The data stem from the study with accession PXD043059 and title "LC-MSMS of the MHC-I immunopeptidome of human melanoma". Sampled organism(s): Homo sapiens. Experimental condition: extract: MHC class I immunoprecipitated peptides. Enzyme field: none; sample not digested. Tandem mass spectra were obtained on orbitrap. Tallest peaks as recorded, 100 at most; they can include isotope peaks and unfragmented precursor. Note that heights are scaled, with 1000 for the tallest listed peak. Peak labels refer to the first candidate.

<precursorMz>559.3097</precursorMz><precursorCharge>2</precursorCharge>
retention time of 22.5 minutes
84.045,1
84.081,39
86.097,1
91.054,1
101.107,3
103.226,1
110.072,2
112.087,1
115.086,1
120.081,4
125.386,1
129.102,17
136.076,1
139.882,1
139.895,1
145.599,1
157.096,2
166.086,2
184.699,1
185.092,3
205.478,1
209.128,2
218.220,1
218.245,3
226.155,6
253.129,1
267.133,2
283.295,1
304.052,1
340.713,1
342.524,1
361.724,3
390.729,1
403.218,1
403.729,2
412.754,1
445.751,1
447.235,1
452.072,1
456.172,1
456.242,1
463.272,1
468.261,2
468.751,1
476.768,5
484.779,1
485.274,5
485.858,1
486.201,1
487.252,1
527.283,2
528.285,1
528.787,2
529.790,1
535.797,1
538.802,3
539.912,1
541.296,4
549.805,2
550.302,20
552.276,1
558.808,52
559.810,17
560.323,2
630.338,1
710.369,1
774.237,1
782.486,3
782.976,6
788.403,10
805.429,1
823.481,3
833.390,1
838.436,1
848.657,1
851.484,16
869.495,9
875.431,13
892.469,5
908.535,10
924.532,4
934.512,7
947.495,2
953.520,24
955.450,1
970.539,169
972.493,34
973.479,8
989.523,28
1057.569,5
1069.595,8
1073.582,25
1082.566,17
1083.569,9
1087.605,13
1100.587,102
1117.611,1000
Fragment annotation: 84.045 is E-H2O immonium, 84.081 is K-NH3 immonium, 101.107 is a1, 112.087 is R-NH3 immonium, 120.081 is F immonium, 166.086 is y1, 209.128 is b2-NH3, 226.155 is b2, 267.133 is y2, 361.724 is b6++, 403.218 is y6++, 468.261 is b8-NH3++, 476.768 is b8++, 550.302 is parent-H2O++, 552.276 is y4, 788.403 is y6-NH3, 805.429 is y6, 851.484 is b7, 875.431 is y7-NH3, 892.469 is y7, 934.512 is b8-H2O, 972.493 is y8-NH3, 989.523 is y8, 1117.611 is parent
Proposed peptides:
#1 KPSPRRETF | high, 90%
PTMs: none; Error: +0.8 ppm; Share of listed intensity explained: 68%; Cleavages seen: 7 of 8; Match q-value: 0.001; Species: Homo sapiens; Observed mass: 1116.605 Da; Order taken from the database: P4-R5